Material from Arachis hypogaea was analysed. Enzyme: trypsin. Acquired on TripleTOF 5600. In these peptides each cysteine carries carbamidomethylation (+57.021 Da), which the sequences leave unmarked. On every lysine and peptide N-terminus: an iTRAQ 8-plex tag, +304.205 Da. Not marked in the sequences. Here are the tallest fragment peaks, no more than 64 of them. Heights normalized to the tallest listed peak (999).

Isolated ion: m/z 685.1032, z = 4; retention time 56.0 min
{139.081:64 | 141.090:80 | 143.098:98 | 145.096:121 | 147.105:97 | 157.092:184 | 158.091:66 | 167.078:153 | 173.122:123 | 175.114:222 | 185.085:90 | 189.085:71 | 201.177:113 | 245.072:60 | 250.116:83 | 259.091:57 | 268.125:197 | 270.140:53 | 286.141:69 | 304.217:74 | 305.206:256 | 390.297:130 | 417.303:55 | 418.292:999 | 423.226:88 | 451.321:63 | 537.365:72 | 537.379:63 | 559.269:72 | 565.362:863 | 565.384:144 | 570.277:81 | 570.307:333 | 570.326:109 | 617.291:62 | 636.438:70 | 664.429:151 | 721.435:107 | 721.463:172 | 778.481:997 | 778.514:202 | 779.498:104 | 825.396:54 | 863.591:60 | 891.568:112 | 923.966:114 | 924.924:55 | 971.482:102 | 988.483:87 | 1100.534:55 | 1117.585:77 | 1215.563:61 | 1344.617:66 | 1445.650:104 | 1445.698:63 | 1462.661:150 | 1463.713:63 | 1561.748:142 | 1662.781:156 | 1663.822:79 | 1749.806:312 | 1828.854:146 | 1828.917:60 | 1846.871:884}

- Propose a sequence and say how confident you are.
  IFVGGIPSTVTEDEFRDFFTR (confident, 99%)

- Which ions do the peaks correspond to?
  158.091 [y1-NH3], 286.141 [int. PST], 390.297 [a1], 418.292 [b1], 537.365 [a2], 559.269 [y8++], 565.362 [b2], 570.307 [y4], 636.438 [a3], 664.429 [b3], 721.463 [b4], 778.481 [b5], 891.568 [b6], 971.482 [y7-NH3], 988.483 [y7], 1100.534 [y8-NH3], 1215.563 [y9-NH3], 1445.650 [y11-NH3], 1462.661 [y11], 1561.748 [y12], 1662.781 [y13], 1749.806 [y14], 1828.854 [y15-H2O], 1846.871 [y15]

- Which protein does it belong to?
  RRM domain-containing protein (Ahy_B05g074493, A0A444YZC7), residues 2364 to 2384.

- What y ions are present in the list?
  y4, y7, y8, y11, y12, y13, y14 and y15.

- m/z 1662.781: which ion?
  That's y13 at m/z 1662.781, in other words the last 13 residues (TVTEDEFRDFFTR), charge 1+.